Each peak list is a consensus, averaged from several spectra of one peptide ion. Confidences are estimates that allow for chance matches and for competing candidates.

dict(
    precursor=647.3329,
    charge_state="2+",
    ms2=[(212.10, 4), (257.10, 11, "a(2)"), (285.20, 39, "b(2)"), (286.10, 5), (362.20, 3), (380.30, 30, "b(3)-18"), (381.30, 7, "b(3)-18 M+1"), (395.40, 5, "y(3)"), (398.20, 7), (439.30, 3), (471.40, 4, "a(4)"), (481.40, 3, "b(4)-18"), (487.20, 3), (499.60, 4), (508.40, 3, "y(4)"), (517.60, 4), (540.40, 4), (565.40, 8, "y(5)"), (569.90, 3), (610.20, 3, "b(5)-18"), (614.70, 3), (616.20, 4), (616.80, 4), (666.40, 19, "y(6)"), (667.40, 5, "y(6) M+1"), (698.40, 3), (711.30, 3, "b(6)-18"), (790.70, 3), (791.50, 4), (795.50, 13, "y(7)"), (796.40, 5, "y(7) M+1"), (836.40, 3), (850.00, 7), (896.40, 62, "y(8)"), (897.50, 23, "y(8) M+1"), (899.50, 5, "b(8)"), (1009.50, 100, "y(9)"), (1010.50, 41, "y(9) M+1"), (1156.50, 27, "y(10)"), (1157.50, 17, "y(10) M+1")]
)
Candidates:
- HFITETGIGYR (prob. 99%)
Modified residues: none; Calculated mass: 1292.6513 Da; Explained intensity: 86%; Stretches of unproven order: G9-R11

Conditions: Taxonomy: Escherichia coli. How were the ions fragmented? By CID. Fragment m/z values are accurate only to about 0.5.